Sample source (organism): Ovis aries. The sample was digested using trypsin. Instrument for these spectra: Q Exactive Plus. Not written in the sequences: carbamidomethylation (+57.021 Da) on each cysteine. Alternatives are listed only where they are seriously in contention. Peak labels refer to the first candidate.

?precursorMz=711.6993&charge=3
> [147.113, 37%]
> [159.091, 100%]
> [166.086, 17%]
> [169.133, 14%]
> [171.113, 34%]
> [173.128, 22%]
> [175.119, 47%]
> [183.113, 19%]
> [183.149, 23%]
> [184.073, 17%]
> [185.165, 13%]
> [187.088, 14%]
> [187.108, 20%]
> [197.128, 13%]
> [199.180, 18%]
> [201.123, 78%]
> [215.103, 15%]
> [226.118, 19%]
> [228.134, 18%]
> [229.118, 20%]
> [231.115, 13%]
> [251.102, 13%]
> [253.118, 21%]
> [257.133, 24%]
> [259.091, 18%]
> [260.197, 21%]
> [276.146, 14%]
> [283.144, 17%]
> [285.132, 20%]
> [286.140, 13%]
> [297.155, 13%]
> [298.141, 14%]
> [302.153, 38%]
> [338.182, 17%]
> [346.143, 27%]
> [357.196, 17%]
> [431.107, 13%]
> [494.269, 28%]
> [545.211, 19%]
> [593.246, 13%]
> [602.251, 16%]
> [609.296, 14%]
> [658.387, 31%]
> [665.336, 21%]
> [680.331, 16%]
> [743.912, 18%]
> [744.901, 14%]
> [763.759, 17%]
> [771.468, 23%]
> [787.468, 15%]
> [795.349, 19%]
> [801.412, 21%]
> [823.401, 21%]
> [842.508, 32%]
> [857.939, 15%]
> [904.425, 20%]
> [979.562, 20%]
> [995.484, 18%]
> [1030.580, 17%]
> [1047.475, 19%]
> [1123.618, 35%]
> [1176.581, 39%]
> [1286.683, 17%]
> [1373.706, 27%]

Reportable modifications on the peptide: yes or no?
No.

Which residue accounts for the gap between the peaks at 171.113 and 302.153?
The difference is 131.040, which corresponds to methionine (M), residue mass 131.040.

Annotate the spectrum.
147.113 [y1 +K], 260.197 [y2 +L], 658.387 [y6], 771.468 [y7 +L], 842.508 [y8 +A], 979.562 [y9 +H], 1123.618 [y11 +GS], 1286.683 [y12 +Y], 1373.706 [y13 +S], 801.412 [y15^2 +DL], 171.113 [b2 +LG], 302.153 [b3 +M], 346.143 [int(MVD)]

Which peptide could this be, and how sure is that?
1. LGMMVDLSYGSHALAQQALK [99%]

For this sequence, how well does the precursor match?
The calculated m/z equals 711.6992; accordingly, the error equals +0.1 ppm.